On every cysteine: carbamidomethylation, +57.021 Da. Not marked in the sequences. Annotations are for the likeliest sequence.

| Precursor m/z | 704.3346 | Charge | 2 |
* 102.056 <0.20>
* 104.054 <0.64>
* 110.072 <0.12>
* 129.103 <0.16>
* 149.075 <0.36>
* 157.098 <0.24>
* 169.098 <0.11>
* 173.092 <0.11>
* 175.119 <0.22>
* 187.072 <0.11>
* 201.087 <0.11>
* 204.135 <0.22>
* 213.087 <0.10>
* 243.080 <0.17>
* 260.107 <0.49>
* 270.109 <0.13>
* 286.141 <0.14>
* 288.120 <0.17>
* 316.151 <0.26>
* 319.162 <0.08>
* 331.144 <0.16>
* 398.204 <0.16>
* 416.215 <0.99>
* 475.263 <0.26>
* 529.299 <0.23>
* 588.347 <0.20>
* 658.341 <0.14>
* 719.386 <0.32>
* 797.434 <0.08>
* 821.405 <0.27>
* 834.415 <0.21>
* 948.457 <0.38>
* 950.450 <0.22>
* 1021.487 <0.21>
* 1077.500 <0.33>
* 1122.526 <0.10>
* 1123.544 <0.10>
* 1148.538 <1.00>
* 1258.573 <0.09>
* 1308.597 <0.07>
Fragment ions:
204.135 → y2
319.162 → y3
416.215 → y4
529.299 → y5
658.341 → y6
821.405 → y7
950.450 → y8
1021.487 → y9
1122.526 → y10
1308.597 → y12
157.098 → b2
286.141 → b3
398.204 → y4-H2O
129.103 → a2
270.109 → int(PN[+0.9840]G)
288.120 → int(GET)
102.056 → imm(E)
Possible identities:
1) VGETAEYELPN[+0.9840]GK, probability 0.99
Theoretical neutral mass: 1406.6565 Da | Precursor mass error: -1.3 ppm | Bond coverage: 11 of 12 | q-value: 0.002 | Organism: Streptomyces rimosus | Neutral mass: 1406.655 Da | Order taken from the database: G12-K13

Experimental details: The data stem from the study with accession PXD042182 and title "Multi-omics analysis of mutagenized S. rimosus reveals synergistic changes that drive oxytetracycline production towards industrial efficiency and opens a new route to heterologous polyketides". The analysed material came from Streptomyces rimosus subsp. rimosus. Experimental condition: material: cells. The digest was prepared with trypsin. Acquisition instrument: Q Exactive HF. Peaks come from MaxQuant's processed lists, in which most multiply charged fragments are given as 1+.